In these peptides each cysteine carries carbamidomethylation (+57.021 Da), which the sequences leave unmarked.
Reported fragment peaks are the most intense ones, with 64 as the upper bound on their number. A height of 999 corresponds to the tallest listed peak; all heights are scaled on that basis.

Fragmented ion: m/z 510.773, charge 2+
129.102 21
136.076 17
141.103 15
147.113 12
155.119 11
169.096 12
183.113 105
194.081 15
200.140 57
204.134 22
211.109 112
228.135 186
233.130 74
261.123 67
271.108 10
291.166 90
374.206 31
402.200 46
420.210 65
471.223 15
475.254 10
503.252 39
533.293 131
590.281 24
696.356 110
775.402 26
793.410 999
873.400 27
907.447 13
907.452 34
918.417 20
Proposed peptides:
- LNPYLESGK	99%
Intensity explained: 90%
Neutral mass: 1019.531 Da
Residues whose order the peaks leave open: none
Peak annotations: 129.102: y1-H2O, 136.076: immonium Y, 147.113: y1, 200.140: a2, 204.134: y2, 211.109: b2-NH3, 228.135: b2, 233.130: internal-PY-CO, 261.123: internal-PY, 291.166: y3, 374.206: internal-PYL, 402.200: y4-H2O, 420.210: y4, 471.223: b4-NH3, 503.252: internal-PYLE, 533.293: y5, 590.281: internal-PYLES, 696.356: y6, 775.402: y7-H2O, 793.410: y7, 907.452: y8

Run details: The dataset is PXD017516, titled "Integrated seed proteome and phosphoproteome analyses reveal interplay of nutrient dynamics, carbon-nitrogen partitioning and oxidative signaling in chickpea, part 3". Sample species: Cicer arietinum. Protein cleavage by trypsin. Data were collected on TripleTOF 6600.